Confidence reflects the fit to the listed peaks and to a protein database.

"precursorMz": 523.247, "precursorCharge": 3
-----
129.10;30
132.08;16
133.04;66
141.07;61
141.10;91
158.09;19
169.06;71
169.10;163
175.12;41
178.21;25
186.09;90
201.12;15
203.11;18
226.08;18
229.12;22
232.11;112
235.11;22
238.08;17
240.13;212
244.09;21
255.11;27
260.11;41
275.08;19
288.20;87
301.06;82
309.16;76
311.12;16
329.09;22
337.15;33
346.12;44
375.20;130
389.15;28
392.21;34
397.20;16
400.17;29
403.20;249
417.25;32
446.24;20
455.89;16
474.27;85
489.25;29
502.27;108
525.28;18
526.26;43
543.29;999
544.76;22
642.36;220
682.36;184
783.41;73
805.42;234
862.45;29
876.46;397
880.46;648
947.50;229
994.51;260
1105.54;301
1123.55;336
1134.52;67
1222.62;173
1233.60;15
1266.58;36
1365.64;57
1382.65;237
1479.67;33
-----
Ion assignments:
m/z 133.04: imm(C(cam))
m/z 158.09: a2+
m/z 169.06: b2-NH3+
m/z 175.12: y1+
m/z 186.09: b2+
m/z 201.12: int. VE-CO
m/z 226.08: int. EN-H2O
m/z 229.12: int. VE
m/z 232.11: int. C(+57.02)V-CO
m/z 244.09: int. EN
m/z 260.11: int. C(+57.02)V
m/z 275.08: int. NC(+57.02)
m/z 288.20: y2+
m/z 329.09: b3-NH3+
m/z 346.12: b3+
m/z 389.15: int. C(+57.02)VE
m/z 392.21: y6++
m/z 417.25: y3+
m/z 489.25: y8-NH3++
m/z 682.36: y5+
m/z 783.41: y6+
m/z 862.45: y7-H2O+
m/z 880.46: y7+
m/z 994.51: y8+
m/z 1105.54: y9-H2O+
m/z 1123.55: y9+
m/z 1222.62: y10+
m/z 1382.65: y11+
m/z 1479.67: y12-NH3+
Call: ANC(+57.02)VENPTHQEIR
Certainty: near certain
Modifications: carbamidomethylation on C3
Formula: C63H102N22O23S
Share of listed intensity explained: 44%
Bond coverage: 10 of 12
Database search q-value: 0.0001
Source protein: Signal recognition particle 19 kDa protein (LOC113500673, A0A7E5WA30)
Location: 43-55
Taxon: Trichoplusia ni
Precursor neutral mass: 1566.719 Da
Order not shown by the fragments: A1-N2, H9-Q10

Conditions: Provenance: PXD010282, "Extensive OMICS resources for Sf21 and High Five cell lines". The study covers Spodoptera frugiperda and Trichoplusia ni. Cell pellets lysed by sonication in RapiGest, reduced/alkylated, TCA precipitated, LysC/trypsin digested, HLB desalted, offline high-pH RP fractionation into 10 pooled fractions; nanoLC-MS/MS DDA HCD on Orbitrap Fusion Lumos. Conditions of this sample: strain: High Five; material: cells; extract: tryptic peptides, high pH reversed-phase prefractionated; method: MaxQuant Andromeda peak list, HCD FTMS. The digesting enzyme was trypsin. Where isotope peaks gave a fragment's charge, it was converted to its singly charged m/z.